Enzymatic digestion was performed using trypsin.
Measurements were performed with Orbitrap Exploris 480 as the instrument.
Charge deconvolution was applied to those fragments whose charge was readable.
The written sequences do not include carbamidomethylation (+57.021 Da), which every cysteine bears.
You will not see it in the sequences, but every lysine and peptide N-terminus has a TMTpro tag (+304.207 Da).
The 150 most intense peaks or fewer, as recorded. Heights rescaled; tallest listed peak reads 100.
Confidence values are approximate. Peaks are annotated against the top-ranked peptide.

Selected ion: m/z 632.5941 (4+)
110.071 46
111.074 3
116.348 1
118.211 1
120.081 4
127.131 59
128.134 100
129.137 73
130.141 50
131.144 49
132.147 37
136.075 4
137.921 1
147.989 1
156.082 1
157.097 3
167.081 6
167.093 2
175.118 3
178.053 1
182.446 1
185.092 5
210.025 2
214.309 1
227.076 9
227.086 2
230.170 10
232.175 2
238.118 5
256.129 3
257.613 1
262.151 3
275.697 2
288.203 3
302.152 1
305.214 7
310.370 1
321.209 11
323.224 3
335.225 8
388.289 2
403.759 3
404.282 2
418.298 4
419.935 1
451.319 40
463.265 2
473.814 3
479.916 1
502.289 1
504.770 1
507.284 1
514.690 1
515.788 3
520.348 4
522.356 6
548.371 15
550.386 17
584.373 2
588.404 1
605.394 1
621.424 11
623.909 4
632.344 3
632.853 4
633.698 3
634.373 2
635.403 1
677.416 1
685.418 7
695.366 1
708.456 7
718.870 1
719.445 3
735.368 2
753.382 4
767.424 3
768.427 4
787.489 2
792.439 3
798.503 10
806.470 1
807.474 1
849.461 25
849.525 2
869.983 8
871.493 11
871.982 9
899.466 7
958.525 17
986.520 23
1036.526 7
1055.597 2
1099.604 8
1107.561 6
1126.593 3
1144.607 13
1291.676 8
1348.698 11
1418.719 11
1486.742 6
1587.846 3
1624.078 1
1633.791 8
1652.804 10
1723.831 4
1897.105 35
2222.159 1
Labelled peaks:
451.319 → y1
550.386 → y2
275.697 → y2^2
621.424 → y3
708.456 → y4
404.282 → b1
588.404 → b3
719.445 → b4
806.470 → b5
515.788 → b7^2
1144.607 → b8
1291.676 → b9
1348.698 → b10
463.265 → b6-H2O^2
1126.593 → b8-H2O
1633.791 → b13-H2O
238.118 → int APS-H2O
256.129 → int APS
110.071 → immonium H
120.081 → immonium F
305.214 → tag ion
127.131 → reporter
128.134 → reporter
129.137 → reporter
130.141 → reporter
131.144 → reporter
132.147 → reporter
111.074 → immonium H 13C
Sequence: VALMSHSNFGSSEAPSAVK, probability 0.99
Modifications: only the fixed ones
Theoretical neutral mass: 2526.3398 Da
Explained intensity: 60%
Cleavages seen: 12 of 18
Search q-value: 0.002